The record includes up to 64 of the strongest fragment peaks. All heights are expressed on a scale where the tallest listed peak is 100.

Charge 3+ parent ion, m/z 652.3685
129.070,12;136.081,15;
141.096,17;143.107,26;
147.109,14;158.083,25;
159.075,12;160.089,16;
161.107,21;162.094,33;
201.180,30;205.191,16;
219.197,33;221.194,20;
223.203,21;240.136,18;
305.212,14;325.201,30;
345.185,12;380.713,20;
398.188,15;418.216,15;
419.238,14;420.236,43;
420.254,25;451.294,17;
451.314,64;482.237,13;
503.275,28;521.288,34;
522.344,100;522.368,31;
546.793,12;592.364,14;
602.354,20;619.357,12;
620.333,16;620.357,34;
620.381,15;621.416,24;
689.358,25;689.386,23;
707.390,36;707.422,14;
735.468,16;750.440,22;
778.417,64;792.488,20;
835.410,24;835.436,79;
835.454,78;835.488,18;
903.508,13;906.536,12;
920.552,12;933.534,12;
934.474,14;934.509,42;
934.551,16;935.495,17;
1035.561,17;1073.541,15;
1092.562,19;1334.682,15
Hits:
  (+304.21)-DTVSAGVTGAGNVAK(+304.21) (prob. 0.99)
Chemical formula: C69[13C]14H143N23[15N]2O28 | Calculated monoisotopic mass: 1954.0945 Da | Matched intensity: 39% | Cleavages seen: 12 of 14 | Protein match: Perilipin 4 (PLIN4, A0ABI8ARC9) | Organism: Felis catus | Precursor neutral mass: 1954.084 Da | Order taken from the database: G9-A10, V13-A14
Peaks accounted for:
129.070,12 (?);136.081,15 (?);
141.096,17 (?);143.107,26 (?);
147.109,14 (?);158.083,25 (?);
159.075,12 (?);160.089,16 (?);
161.107,21 (?);162.094,33 (?);
201.180,30 (?);205.191,16 (?);
219.197,33 (?);221.194,20 (?);
223.203,21 (?);240.136,18 (?);
305.212,14 (tag ion);325.201,30 (?);
345.185,12 (?);380.713,20 (?);
398.188,15 (?);418.216,15 (?);
419.238,14 (?);420.236,43 (b1);
420.254,25 (?);451.294,17 (?);
451.314,64 (y1);482.237,13 (?);
503.275,28 (b2-H2O);521.288,34 (b2);
522.344,100 (?);522.368,31 (?);
546.793,12 (?);592.364,14 (a3);
602.354,20 (b3-H2O);619.357,12 (?);
620.333,16 (?);620.357,34 (b3);
620.381,15 (?);621.416,24 (y3);
689.358,25 (?);689.386,23 (b4-H2O);
707.390,36 (b4);707.422,14 (?);
735.468,16 (y4);750.440,22 (?);
778.417,64 (b5);792.488,20 (y5);
835.410,24 (?);835.436,79 (?);
835.454,78 (b6);835.488,18 (?);
903.508,13 (y7-NH3);906.536,12 (?);
920.552,12 (y7);933.534,12 (?);
934.474,14 (?);934.509,42 (b7);
934.551,16 (?);935.495,17 (?);
1035.561,17 (b8);1073.541,15 (?);
1092.562,19 (?);1334.682,15 (b12)

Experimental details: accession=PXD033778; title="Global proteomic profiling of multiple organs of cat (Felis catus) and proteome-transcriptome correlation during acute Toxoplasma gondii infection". Organism: Felis catus. Digestion was done with trypsin. What were the spectra measured on? TripleTOF 5600.